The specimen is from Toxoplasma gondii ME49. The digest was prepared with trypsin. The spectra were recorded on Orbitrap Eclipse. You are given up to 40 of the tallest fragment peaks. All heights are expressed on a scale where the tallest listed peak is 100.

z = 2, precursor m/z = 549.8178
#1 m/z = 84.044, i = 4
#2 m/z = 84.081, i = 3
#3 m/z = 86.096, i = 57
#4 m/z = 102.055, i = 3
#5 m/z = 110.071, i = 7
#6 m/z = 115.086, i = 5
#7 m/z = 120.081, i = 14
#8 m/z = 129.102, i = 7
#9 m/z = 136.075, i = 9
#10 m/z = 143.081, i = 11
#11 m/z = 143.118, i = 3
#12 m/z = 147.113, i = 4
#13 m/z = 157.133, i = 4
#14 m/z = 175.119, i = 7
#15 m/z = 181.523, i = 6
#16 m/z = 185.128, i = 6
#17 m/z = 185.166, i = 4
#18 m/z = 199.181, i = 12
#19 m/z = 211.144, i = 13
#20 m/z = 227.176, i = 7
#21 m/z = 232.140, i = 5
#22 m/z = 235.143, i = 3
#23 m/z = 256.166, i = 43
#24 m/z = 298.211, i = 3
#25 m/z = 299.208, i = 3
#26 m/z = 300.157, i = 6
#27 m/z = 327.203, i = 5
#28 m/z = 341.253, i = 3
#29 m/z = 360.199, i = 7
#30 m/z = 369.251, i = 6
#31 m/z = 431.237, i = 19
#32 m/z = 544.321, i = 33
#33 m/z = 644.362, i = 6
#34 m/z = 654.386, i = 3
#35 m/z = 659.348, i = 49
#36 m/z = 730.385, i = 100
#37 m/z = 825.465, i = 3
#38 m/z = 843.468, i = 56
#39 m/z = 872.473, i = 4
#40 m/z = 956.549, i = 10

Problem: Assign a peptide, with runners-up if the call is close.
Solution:
  AALLADLAQGR	0.99

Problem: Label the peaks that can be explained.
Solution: y7 (730.385), L/I immonium (86.096), y8 (843.468), y6 (659.348), b3 (256.166), y5 (544.321), y4 (431.237), int. LL-CO (199.181), b2 (143.081), y9 (956.549), y3 (360.199), int. LL (227.176), y1 (175.119), int. AL (185.128), b4 (369.251), int. LAD (300.157), y2 (232.140), a2 (115.086), int. AL-CO (157.133), Q-NH3 immonium (84.044), int. ALL (298.211), a4 (341.253), y8-H2O (825.465)

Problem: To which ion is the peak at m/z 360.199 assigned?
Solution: m/z 360.199 is identified as y3, representing the last 3 residues (QGR), charge 1+.